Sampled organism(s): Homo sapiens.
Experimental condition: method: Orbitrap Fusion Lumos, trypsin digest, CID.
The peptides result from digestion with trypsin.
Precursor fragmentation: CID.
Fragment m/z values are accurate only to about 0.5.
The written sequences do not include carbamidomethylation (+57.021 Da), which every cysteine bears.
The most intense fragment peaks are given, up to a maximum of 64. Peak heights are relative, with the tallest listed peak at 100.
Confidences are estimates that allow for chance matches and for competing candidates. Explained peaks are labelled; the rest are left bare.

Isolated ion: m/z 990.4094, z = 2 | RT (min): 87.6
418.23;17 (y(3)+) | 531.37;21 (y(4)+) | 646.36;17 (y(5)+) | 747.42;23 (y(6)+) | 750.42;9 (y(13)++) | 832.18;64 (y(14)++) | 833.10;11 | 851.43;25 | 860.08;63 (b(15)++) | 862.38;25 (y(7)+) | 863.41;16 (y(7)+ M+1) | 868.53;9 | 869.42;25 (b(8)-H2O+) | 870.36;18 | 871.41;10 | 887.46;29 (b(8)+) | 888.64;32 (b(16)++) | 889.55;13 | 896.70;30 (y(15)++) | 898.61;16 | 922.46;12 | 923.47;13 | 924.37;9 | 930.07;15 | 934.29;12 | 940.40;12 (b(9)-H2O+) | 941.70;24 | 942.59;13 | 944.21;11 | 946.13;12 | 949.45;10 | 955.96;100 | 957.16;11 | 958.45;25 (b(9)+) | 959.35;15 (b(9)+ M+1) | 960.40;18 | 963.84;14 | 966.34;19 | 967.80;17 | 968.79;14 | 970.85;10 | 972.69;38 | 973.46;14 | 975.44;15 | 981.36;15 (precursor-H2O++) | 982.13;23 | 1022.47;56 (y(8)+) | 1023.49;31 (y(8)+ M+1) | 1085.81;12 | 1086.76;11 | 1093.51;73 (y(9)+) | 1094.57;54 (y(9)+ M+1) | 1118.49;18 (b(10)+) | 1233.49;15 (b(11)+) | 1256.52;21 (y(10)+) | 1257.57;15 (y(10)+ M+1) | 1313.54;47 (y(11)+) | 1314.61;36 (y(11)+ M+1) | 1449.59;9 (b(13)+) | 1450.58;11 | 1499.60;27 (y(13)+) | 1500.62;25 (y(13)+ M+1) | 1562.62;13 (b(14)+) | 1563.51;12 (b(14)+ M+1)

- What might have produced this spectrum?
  {"STEYGEGYACDTDLRGW": "firm"}

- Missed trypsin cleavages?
  1 (after R15).

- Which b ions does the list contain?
  b8, b9, b10, b11, b13, b14, b15 and b16.